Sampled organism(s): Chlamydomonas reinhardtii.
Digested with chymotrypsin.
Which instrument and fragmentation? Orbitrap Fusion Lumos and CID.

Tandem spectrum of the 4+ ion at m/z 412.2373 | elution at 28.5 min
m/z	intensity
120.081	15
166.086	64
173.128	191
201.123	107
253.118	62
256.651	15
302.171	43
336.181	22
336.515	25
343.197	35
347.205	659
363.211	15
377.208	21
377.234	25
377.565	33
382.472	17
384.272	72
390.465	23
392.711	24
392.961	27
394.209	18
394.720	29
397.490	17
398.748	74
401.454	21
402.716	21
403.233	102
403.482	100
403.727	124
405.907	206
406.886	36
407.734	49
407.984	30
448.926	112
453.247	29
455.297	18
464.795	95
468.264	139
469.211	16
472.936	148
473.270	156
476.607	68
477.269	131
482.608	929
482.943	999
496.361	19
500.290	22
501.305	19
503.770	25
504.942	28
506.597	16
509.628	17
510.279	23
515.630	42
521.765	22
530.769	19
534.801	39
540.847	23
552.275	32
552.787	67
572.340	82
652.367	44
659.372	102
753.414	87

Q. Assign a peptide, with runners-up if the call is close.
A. TVTPIKTPDGRVSKF (99%)

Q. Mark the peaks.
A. 120.081 (Imm-F); 166.086 (y1); 173.128 (a2); 201.123 (b2); 302.171 (b3); 336.181 (y9^3); 336.515 (y9^3 M+1); 347.205 (y6^2); 407.734 (prec-H2O^4); 407.984 (prec-NH3^4); 448.926 (y12^3); 453.247 (y8^2); 468.264 (b9-H2O^2); 477.269 (b9^2); 482.608 (y13^3); 482.943 (y13^3 M+1); 503.770 (y9^2); 515.630 (y14^3); 652.367 (internal-PIKTPD)

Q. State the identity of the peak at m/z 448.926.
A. The identity of the m/z 448.926 peak is y12^3: the last 12 residues (PIKTPDGRVSKF), charge 3+.